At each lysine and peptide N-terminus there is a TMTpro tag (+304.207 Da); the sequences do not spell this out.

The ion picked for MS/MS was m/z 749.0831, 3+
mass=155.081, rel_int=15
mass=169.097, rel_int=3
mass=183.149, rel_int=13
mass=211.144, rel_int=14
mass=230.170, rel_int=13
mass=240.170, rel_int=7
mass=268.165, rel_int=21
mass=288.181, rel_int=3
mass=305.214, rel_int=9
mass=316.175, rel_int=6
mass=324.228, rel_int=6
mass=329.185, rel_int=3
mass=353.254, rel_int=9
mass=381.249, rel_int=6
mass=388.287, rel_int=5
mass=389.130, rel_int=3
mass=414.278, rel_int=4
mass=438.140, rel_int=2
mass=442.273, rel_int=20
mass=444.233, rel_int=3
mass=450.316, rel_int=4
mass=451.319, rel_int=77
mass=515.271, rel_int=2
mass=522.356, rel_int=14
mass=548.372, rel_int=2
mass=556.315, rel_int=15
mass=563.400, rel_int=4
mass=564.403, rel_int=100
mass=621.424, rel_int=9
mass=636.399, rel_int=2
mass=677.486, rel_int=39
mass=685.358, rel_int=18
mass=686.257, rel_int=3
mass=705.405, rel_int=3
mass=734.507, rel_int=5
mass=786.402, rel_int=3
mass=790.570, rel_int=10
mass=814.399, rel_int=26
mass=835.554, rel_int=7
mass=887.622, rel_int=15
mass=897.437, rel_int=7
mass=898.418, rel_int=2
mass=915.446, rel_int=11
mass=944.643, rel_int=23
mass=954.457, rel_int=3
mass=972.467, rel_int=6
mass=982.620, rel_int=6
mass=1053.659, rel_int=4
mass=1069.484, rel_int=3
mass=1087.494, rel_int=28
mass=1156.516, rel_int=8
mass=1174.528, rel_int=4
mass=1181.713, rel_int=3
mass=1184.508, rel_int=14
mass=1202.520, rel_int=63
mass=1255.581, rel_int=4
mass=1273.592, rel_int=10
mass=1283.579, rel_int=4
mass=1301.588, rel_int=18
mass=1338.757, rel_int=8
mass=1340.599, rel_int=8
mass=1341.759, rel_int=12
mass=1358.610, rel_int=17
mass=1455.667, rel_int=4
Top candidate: HNEETGDN[Deamidated]VGPLIIK
Match confidence: 99%
Modified residues: deamidation on N8 | Calculated monoisotopic mass: 2244.2247 Da | Precursor error: +1.2 ppm | Share of listed intensity explained: 82% | Measured neutral mass: 2244.227 Da | Stretches of unproven order: none
Annotation:
* 155.081 = int(GP)
* 183.149 = int(PL-CO)
* 211.144 = int(PL)
* 268.165 = int(GPL)
* 305.214 = whole tag
* 324.228 = int(PLI)
* 381.249 = int(GPLI)
* 389.130 = int(TGDN[Deamidated])
* 414.278 = a1
* 442.273 = b1
* 451.319 = y1
* 522.356 = y7 2+
* 556.315 = b2
* 564.403 = y2
* 677.486 = y3
* 685.358 = b3
* 786.402 = a4
* 790.570 = y4
* 814.399 = b4
* 887.622 = y5
* 897.437 = b5-H2O
* 898.418 = b5-NH3
* 915.446 = b5
* 944.643 = y6
* 954.457 = b6-H2O
* 972.467 = b6
* 1069.484 = b7-H2O
* 1087.494 = b7
* 1174.528 = a8
* 1184.508 = b8-H2O
* 1202.520 = b8
* 1273.592 = a9
* 1283.579 = b9-H2O
* 1301.588 = b9
* 1340.599 = b10-H2O
* 1358.610 = b10
* 1455.667 = b11

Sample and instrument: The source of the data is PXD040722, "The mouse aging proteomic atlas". Sample source (organism): Mus musculus. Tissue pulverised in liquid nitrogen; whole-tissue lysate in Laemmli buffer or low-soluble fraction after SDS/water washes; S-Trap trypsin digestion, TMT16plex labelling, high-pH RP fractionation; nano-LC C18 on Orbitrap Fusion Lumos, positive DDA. Sample details: strain: C57BL/6J; genotype: wild type; mixed in run: ages 6, 15, 24 and 30 months. Proteins were proteolysed with trypsin. Data were collected on Orbitrap Fusion Lumos.